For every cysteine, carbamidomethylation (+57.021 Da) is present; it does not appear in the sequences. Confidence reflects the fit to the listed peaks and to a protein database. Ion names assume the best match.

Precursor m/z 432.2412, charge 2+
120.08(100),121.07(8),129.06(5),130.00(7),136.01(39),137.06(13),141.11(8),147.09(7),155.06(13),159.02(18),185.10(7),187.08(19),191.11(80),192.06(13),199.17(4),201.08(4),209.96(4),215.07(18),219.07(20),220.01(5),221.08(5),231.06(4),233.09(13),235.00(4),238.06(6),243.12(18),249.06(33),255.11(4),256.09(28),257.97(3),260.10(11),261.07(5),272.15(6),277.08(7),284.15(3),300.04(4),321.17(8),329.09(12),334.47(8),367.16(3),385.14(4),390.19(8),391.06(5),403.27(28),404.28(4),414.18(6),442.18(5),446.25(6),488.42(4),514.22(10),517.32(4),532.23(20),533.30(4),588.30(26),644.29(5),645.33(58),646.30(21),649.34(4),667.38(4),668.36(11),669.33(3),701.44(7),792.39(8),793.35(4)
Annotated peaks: 120.08 imm. F, 155.06 y1, 191.11 a2, 201.08 b2-H2O, 219.07 b2, 238.06 y2-H2O, 256.09 y2, 385.14 y3-H2O, 403.27 y3, 404.28 y3 isotope, 514.22 y4-H2O, 532.23 y4, 533.30 y4 isotope, 645.33 y5, 646.30 y5 isotope, 792.39 y6, 793.35 y6 isotope
Assignment: AFLEFTK[+8.0142] (99%)
Molecular formula: C36[13C]6H62N6[15N]2O11; Monoisotopic mass: 862.4680 Da; Precursor error: -0.2 ppm; Protein match: Uncharacterized isomerase YHI9 (YHI9, P38765); Observed mass: 862.468 Da; Stretches of unproven order: none

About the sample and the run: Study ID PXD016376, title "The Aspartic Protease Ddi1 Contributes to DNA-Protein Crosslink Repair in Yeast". Biological source: Saccharomyces cerevisiae. Recorded for this sample: material: chromatin fraction. The peptides come from proteins digested with trypsin. Peptides were fragmented with HCD and the spectra were recorded on Orbitrap Fusion. The fragment scans are low resolution (about ±0.5 m/z).